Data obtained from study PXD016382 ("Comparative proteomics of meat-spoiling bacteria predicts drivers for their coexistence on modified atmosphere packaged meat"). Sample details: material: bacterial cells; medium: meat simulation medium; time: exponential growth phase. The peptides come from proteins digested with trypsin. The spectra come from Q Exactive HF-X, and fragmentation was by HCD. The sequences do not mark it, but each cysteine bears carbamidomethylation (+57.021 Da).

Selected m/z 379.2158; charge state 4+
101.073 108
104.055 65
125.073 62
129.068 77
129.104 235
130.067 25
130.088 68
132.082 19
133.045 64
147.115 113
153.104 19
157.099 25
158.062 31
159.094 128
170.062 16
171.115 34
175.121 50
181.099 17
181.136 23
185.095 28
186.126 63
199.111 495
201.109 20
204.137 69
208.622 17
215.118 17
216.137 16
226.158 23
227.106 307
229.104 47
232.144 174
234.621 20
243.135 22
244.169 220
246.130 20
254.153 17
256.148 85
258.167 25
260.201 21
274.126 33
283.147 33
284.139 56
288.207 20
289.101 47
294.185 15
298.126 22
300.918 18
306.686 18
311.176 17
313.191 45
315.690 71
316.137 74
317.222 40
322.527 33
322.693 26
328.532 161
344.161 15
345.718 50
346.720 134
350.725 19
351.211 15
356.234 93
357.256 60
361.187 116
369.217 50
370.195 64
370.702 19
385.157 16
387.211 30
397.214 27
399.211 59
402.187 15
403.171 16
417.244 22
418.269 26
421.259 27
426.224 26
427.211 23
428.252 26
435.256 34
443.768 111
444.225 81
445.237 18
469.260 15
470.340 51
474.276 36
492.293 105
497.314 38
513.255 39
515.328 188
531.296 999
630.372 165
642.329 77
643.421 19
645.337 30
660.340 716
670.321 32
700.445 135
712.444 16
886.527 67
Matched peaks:
| m/z | ion |
|---|---|
| 147.115 | y(1) |
| 204.137 | y(2) |
| 317.222 | y(3) |
| 418.269 | y(4) |
| 515.328 | y(5) |
| 258.167 | y(5) 2+ |
| 643.421 | y(6) |
| 700.445 | y(7) |
| 350.725 | y(7) 2+ |
| 886.527 | y(8) |
| 443.768 | y(8) 2+ |
| 492.293 | y(9) 2+ |
| 328.532 | y(9) 3+ |
| 216.137 | b(2) |
| 313.191 | b(3) |
| 157.099 | b(3) 2+ |
| 129.104 | y(1)-H2O |
| 130.088 | y(1)-NH3 |
| 186.126 | y(2)-H2O |
| 497.314 | y(5)-H2O |
| 435.256 | y(8)-NH3 2+ |
| 199.111 | b(2)-NH3 |
| 426.224 | b(4)-H2O |
| 513.255 | b(5)-H2O |
| 427.211 | b(8)-H2O 2+ |
| 298.126 | SPM-H2O internal |
| 316.137 | SPM internal |
| 369.217 | PTLG internal |
| 403.171 | SPMS internal |
| 469.260 | PWGK internal |
| 104.055 | Imm-M |
| 159.094 | Imm-W |
Sequence: KSPMSPWGKPTLGK - very strong, 99%
PTMs: none | Monoisotopic mass: 1512.8123 Da | Backbone bonds with an ion: 11 of 13 | Species: Brochothrix thermosphacta | Order taken from the database: K1-S2, M4-S5